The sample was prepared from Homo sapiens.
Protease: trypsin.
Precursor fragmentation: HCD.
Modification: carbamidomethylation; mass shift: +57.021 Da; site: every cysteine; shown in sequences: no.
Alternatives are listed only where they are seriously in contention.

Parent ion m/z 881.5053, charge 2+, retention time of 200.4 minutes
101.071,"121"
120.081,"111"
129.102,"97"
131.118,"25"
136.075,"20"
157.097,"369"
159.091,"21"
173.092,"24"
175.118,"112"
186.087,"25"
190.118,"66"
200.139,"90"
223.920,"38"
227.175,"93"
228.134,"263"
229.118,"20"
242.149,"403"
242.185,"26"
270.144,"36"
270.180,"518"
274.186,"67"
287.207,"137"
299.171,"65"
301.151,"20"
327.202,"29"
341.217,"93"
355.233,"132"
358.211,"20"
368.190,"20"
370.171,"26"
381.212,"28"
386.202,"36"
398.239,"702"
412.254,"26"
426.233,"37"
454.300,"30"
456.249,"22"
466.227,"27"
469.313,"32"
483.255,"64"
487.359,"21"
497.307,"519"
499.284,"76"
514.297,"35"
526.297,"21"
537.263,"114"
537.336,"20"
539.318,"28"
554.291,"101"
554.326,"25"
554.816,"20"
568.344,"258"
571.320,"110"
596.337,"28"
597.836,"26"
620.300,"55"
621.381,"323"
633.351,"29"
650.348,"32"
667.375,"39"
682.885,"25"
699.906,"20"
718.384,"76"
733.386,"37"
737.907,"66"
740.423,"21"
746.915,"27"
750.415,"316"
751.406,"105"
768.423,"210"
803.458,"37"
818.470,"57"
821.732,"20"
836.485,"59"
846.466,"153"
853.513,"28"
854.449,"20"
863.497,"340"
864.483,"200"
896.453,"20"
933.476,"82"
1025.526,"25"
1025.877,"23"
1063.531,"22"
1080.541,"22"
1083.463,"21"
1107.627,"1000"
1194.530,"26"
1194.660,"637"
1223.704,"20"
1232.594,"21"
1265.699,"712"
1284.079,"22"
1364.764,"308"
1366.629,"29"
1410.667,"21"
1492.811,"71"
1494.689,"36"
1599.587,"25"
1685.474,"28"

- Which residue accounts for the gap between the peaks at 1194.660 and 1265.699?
  The spacing comes out at 71.039. That corresponds to alanine (A), residue mass 71.037.

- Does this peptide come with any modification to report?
  Yes. Present: carbamylation on the N-terminus.

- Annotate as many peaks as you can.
  immonium Q 101.071 | immonium F 120.081 | a1 129.102 | b1 157.097 | y1 175.118 | internal QV-CO 200.139 | internal QV 228.134 | internal LQ 242.149 | a2 242.185 | b2 270.180 | y2 274.186 | internal QVA 299.171 | internal LQV 341.217 | internal PFL 358.211 | b3-NH3 381.212 | internal QVAS 386.202 | b3 398.239 | internal LQVA 412.254 | a4 469.313 | b4 497.307 | b5 568.344 | y10 2+ 597.836 | y5 621.381 | y11 2+ 633.351 | y12 2+ 682.885 | y13-H2O 2+ 737.907 | y13 2+ 746.915 | y14 2+ 803.458 | y9 1107.627 | y10 1194.660 | y11 1265.699 | y12 1364.764 | y13 1492.811

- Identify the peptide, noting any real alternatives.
  [+43.0058]-LLQVASPFLEPHLVR
Probability: 0.99

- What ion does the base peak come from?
  The ion observed at m/z 1107.627 is y9. It represents the last 9 residues (PFLEPHLVR), charge 1+.

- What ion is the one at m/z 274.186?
  Peak m/z 274.186 -> y2: the last 2 residues (VR), charge 1+.

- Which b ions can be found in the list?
  b1, b2, b3, b4 and b5.

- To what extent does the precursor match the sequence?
  m/z (calc) = 881.5041; error = +1.3 ppm.